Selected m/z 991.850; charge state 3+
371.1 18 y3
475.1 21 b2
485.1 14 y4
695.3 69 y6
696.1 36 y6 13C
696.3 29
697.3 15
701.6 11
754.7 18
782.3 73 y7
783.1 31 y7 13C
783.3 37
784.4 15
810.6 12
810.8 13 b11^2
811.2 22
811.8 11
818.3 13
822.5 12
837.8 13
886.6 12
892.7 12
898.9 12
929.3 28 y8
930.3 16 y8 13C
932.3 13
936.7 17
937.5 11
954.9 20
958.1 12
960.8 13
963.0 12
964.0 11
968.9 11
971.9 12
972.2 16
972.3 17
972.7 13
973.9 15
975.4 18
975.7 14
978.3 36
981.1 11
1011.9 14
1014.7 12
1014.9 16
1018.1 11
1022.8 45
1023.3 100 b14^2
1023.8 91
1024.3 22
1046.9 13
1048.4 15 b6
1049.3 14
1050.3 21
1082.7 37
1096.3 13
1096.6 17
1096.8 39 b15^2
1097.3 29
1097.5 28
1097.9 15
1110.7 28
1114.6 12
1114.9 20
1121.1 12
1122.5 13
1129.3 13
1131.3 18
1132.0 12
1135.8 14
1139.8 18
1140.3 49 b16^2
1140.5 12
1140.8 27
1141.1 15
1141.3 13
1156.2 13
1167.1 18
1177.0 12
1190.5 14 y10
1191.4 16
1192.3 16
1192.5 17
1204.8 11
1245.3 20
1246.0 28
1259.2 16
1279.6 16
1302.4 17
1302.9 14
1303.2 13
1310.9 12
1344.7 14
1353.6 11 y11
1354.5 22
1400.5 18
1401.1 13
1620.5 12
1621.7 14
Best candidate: [+304.2071]-GLPYK[+114.0317]ATENDIYNFFSPLNPVR (prob. 90%)
Mods: a TMTpro tag on the N-terminus and glutarylation on K5
Chemical formula: C132[13C]7H206N30[15N]2O40
Explained intensity: 27%
Bonds covered: 9 of 21
From protein: Heterogeneous nuclear ribonucleoprotein F (HNRNPF, P52597)
Taxon: Homo sapiens
Observed mass: 2972.528 Da
Residues whose order the peaks leave open: G1-L2, P3-A6, T7-I11, N13-F14, P17-L18, P20-R22

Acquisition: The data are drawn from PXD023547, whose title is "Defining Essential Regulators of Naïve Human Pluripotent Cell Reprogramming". Organism: Homo sapiens. Conditions of this sample: material: pluripotent stem cell chromatin; extract: anti-PCGF3+5 chromatin immunoprecipitation (RIME). Digestion of the proteins employed trypsin. Instrument: Orbitrap Fusion Lumos; fragmentation: CID. The fragment scans are low resolution (about ±0.5 m/z).